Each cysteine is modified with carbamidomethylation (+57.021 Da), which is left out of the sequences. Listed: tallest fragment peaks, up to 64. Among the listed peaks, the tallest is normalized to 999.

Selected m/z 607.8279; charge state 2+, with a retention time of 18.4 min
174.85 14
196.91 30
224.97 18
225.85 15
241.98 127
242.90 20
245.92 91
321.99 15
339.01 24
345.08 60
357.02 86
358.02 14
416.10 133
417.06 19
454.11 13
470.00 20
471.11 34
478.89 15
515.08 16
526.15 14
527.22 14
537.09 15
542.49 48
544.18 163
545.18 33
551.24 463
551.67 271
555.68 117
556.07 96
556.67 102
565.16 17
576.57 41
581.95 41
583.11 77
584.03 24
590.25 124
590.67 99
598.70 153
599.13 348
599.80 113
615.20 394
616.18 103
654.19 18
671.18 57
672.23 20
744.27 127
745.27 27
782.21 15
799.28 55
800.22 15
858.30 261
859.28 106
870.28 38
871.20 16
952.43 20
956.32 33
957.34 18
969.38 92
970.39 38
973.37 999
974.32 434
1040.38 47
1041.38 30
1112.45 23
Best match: LKDNEAQAVAR (99%)
PTMs: none | Formula: C50H87N17O18 | Calculated mass: 1213.6415 Da | Matched intensity: 76% | Backbone bonds with an ion: 10 of 10 | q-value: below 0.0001 | Precursor neutral mass: 1213.641 Da
Ions assigned:
mz,ion
241.98,b2
245.92,y2
339.01,b3-H2O
345.08,y3
357.02,b3
358.02,b3 iso1
416.10,y4
417.06,y4 iso1
454.11,b4-NH3
471.11,b4
544.18,y5
545.18,y5 iso1
551.24,y10++
583.11,b5-NH3
584.03,b5-NH3 iso1
599.13,p-H2O++
615.20,y6
616.18,y6 iso1
671.18,b6
672.23,b6 iso1
744.27,y7
745.27,y7 iso1
799.28,b7
800.22,b7 iso1
858.30,y8
859.28,y8 iso1
870.28,b8
871.20,b8 iso1
952.43,b9-NH3
956.32,y9-NH3
957.34,y9-NH3 iso1
969.38,b9
970.39,b9 iso1
973.37,y9
974.32,y9 iso1
1040.38,b10
1041.38,b10 iso1

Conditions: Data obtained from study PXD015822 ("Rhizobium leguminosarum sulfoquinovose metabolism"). Derived from Rhizobium cf. leguminosarum. Experimental condition: material: whole cell lysate; treatment: sulfoquinovose. Enzyme used for proteolysis: trypsin. Spectra were recorded on LTQ Orbitrap Elite using CID fragmentation. Fragment masses are of low resolution, good to about 0.5 m/z.